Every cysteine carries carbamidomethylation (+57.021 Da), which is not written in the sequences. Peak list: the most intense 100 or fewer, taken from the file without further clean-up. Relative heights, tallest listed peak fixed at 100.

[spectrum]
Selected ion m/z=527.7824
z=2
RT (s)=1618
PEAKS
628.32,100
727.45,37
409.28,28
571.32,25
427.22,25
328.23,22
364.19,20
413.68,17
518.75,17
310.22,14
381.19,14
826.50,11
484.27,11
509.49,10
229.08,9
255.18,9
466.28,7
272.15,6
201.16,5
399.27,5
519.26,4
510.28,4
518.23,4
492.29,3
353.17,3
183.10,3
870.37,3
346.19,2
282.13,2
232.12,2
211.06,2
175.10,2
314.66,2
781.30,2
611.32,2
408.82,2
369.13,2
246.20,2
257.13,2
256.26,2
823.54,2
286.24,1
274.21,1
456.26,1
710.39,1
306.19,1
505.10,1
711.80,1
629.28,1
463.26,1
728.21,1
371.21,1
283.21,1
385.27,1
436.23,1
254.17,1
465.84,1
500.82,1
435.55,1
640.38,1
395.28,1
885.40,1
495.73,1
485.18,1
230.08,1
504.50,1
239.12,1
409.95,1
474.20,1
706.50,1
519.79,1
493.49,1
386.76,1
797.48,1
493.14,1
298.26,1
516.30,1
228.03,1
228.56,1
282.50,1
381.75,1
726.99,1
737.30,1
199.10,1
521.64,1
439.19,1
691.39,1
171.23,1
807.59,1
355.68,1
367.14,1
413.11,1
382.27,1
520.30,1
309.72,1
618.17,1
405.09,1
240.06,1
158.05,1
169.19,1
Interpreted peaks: 175.10 = y1, 201.16 = a2, 211.06 = b2-18, 229.08 = b2, 232.12 = y2, 310.22 = b3-18, 314.66 = y6(2+), 328.23 = b3, 346.19 = y3, 364.19 = y7(2+), 399.27 = a4, 409.28 = b4-18, 413.68 = y8(2+), 427.22 = b4, 466.28 = b5-18, 484.27 = b5, 485.18 = b5 M+1, 518.75 = parent-18(2+), 571.32 = y5, 628.32 = y6, 629.28 = y6 M+1, 727.45 = y7, 826.50 = y8
Best hit: EVVVGPQNGR
How sure: 99%
Modifications: none
Elemental formula: C44H75N15O15
Calculated mass: 1053.5567 Da
Bonds covered: 7 of 9
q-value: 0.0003
Protein: NADH dehydrogenase [ubiquinone] flavoprotein 2, mitochondrial (AB1Y20_020482, A0AB34JTT0)
Position in protein: 241-250
Measured neutral mass: 1053.550 Da

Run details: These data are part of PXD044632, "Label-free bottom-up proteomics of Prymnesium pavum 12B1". The sample derives from Prymnesium parvum. Sample conditions: strain: 12B1; material: lyophilized cell pellet; extract: tryptic peptides (urea/SDS lysate). Digestion: trypsin. Fragment spectra were generated by CID and measured on Orbitrap Fusion. Fragments were measured at unit resolution, so match them within 0.5 m/z.